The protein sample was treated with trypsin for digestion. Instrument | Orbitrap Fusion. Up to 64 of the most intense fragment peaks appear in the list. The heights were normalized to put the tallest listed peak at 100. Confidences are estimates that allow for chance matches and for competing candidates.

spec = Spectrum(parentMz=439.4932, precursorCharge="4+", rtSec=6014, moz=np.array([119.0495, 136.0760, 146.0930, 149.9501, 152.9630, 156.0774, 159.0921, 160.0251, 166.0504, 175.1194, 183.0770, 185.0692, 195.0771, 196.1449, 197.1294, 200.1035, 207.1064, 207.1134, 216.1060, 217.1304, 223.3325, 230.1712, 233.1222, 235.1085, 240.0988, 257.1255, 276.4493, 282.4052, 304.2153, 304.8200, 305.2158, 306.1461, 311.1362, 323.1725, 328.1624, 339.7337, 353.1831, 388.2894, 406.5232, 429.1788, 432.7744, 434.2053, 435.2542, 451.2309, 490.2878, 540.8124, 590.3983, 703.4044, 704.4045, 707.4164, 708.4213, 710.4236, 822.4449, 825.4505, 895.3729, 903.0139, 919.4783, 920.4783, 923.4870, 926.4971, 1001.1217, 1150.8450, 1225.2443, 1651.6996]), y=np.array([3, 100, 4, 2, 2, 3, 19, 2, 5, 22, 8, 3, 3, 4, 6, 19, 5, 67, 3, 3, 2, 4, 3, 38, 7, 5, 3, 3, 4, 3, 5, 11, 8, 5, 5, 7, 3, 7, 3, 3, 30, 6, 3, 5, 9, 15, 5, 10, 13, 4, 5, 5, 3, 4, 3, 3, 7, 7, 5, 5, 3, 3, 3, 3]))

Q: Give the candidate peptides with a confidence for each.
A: {"AYAQQLTDWAK(+304.21)R": "99%"}

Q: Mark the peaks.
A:
| m/z | ion |
|---|---|
| 175.1194 | y1 +R |
| 304.2153 | y2 2+ +K(+304.21) |
| 339.7337 | y3 2+ +A |
| 432.7744 | y4 2+ +W |
| 490.2878 | y5 2+ +D |
| 540.8124 | y6 2+ +T |
| 235.1085 | b2 +AY |
| 306.1461 | b3 +A |
| 434.2053 | b4 +Q |
| 590.3983 | y2-NH3 |
| 207.1134 | a2 |
| 200.1035 | AQ internal |
| 257.1255 | QQ internal |
| 328.1624 | AQQ internal |
| 136.0760 | imm Y |
| 159.0921 | imm W |
| 305.2158 | whole tag |